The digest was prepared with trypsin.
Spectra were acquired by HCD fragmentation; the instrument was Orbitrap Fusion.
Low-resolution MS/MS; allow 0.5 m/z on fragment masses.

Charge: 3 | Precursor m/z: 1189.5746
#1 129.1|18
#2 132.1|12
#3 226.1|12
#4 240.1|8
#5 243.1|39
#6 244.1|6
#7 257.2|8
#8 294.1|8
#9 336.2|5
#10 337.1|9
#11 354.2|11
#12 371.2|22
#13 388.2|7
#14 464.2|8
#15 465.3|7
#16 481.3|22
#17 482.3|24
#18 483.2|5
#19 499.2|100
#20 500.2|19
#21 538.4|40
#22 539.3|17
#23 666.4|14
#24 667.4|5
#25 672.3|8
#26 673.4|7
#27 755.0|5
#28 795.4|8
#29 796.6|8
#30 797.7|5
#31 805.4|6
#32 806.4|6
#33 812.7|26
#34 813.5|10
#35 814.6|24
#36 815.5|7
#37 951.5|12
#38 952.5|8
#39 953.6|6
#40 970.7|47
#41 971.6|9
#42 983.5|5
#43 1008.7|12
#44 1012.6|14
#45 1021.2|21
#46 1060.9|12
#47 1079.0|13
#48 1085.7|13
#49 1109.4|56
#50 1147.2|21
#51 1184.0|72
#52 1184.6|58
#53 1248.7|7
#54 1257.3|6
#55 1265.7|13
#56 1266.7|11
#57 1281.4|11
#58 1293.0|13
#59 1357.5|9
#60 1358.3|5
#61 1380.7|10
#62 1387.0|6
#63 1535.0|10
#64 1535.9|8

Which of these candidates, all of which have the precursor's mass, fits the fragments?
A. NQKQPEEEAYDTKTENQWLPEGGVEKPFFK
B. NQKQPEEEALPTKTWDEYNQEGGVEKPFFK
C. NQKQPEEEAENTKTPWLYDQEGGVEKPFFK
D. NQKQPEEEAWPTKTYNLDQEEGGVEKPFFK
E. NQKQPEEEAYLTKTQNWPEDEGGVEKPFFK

Answer: C

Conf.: 0.99
Labelled peaks:
mz,ion
294.1,y(2)+
538.4,y(4)+
666.4,y(5)+
795.4,y(6)+
951.5,y(8)+
1008.7,y(9)+
1265.7,y(11)+
1380.7,y(12)+
970.7,y(16)++
1021.2,y(17)++
1257.3,y(21)++
1293.0,y(22)++
1357.5,y(23)++
1535.0,y(26)++
243.1,b(2)+
371.2,b(3)+
499.2,b(4)+
983.5,b(8)+
814.6,b(14)++
1012.6,b(17)++
129.1,y(1)-H2O+
226.1,b(2)-NH3+
354.2,b(3)-NH3+
481.3,b(4)-H2O+
482.3,b(4)-NH3+
483.2,b(4)-NH3+ isotope
500.2,b(4)+ isotope
539.3,y(4)+ isotope
667.4,y(5)+ isotope
952.5,y(8)+ isotope
1266.7,y(11)+ isotope